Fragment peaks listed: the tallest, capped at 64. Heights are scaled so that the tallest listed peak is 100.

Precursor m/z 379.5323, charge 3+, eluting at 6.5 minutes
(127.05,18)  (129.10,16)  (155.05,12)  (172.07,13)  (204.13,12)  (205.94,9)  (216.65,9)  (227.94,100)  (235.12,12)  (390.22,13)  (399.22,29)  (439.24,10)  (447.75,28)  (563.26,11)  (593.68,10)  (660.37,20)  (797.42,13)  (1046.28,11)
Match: GNAPHVNDKGK
Probability: 99%
Alternatives: none in contention
Mods: none | Monoisotopic mass: 1135.5734 Da | Matched intensity: 55%
Interpreted peaks:
(127.05,18)(unknown)  (129.10,16)(y1-H2O)  (155.05,12)(b2-NH3)  (172.07,13)(b2)  (204.13,12)(y2)  (205.94,9)(unknown)  (216.65,9)(unknown)  (227.94,100)(unknown)  (235.12,12)(int PH)  (390.22,13)(y7-H2O++)  (399.22,29)(y7++)  (439.24,10)(y8-NH3++)  (447.75,28)(y8++)  (563.26,11)(int PHVND)  (593.68,10)(unknown)  (660.37,20)(y6)  (797.42,13)(y7)  (1046.28,11)(unknown)

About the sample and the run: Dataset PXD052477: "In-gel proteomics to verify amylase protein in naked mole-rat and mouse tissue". The study covers Mus musculus and Heterocephalus glaber. Sample details: extract: in-gel tryptic digest. Proteins were proteolysed with trypsin. The fragmentation method was HCD, and the measurements were made on Orbitrap Exploris 480.